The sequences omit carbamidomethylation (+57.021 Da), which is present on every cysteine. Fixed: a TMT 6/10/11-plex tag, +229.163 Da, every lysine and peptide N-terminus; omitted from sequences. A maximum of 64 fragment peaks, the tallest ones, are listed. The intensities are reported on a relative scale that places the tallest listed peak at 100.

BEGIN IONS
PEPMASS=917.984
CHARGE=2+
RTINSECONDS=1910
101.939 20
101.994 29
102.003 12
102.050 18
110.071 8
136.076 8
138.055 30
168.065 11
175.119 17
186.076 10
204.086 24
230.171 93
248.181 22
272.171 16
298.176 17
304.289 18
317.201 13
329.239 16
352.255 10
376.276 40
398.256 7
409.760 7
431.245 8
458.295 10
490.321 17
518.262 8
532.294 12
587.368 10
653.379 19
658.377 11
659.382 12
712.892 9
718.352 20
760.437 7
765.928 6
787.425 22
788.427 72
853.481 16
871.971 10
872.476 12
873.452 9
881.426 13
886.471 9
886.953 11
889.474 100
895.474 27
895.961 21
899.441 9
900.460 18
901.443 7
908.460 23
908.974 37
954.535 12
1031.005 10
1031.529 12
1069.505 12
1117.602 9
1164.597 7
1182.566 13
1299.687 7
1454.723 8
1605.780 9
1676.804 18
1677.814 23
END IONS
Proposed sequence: SNTGEYTSLYNK
Match confidence: 0.99
Other contenders: none
Mods: only the fixed ones; Molecular formula: C75[13C]8H129N17[15N]2O27; Monoisotopic mass: 1833.9514 Da; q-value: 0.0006
Peaks accounted for: imm(Y) 136.076, intact tag 230.171, b1 317.201, y1 376.276, b2 431.245, y2 490.321, b3 532.294, y3 653.379, b5 718.352, b6 881.426, precursor-H2O^2 908.974, y6 954.535, b8 1069.505, y7 1117.602, b9-H2O 1164.597, b9 1182.566

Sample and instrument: The analysed material came from Rattus norvegicus. Recorded for this sample: material: adenohypophysis; multiplexed conditions: negative control and GnRH (gonadorelin) treated. Cleaved with trypsin. The mass spectrometer used was Q Exactive HF, with HCD as the fragmentation method.